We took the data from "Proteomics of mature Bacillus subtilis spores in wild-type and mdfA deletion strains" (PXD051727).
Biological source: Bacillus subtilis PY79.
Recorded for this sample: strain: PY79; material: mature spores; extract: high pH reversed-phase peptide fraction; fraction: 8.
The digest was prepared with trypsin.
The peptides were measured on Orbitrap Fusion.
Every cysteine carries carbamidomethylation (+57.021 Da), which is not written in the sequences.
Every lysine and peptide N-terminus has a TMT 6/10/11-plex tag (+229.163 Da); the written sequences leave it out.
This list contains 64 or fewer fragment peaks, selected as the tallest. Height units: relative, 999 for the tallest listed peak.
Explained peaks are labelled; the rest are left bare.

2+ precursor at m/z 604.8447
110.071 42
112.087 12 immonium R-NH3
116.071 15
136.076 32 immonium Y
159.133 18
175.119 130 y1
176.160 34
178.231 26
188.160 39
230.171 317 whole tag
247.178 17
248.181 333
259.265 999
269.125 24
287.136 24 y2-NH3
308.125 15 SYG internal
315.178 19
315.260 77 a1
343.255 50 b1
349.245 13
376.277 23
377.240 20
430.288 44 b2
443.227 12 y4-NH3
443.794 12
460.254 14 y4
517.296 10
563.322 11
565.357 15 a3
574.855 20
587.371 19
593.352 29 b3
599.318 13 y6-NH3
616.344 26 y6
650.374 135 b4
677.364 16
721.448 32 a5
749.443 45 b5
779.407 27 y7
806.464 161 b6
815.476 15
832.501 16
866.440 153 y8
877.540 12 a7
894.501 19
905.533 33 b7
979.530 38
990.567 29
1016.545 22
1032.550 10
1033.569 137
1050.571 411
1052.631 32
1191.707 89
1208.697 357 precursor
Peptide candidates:
1. ISYGVGVER | 99%
PTMs: only the fixed ones
Elemental formula: C51[13C]4H90N13[15N]O16
Precursor error: -1.3 ppm
Cleavages seen: 8 of 8
Species: Bacillus subtilis